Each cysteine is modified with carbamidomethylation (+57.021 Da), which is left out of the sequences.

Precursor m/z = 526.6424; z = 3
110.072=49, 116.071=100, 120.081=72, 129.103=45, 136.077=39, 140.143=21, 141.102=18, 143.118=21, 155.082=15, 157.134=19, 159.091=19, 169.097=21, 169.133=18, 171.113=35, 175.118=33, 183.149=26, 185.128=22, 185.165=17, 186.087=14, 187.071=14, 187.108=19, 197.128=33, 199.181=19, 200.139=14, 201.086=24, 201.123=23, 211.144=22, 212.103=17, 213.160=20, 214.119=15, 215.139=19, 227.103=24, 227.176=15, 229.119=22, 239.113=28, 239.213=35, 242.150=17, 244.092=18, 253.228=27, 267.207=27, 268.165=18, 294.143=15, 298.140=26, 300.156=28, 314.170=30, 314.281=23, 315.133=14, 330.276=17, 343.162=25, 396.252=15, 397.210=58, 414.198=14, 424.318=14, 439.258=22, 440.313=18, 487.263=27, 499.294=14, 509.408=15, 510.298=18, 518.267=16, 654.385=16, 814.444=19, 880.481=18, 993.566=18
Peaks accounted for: y1 = 116.071 | y2-H2O = 169.097 | a2 = 171.113 | y2 = 187.108 | b7 = 654.385 | b9 = 880.481 | b10 = 993.566
What it could be: {"TPIGTALPELLATLAP": "strong"}
Mods: none; Share of listed intensity explained: 15%; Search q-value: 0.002; Protein: protein acetyllysine N-acetyltransferase (cobB2, A0ABY3YWA5); Taxon: Streptomyces rimosus; Order taken from the database: T1-L7, P8-E9, L11-L14

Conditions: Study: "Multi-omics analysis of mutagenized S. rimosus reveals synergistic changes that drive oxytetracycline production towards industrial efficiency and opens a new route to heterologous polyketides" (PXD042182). The origin of the sample is Streptomyces rimosus subsp. rimosus. Recorded for this sample: material: cells. Digested with trypsin. Spectrometer: Q Exactive HF. Note that fragments of known charge are reported as if singly charged.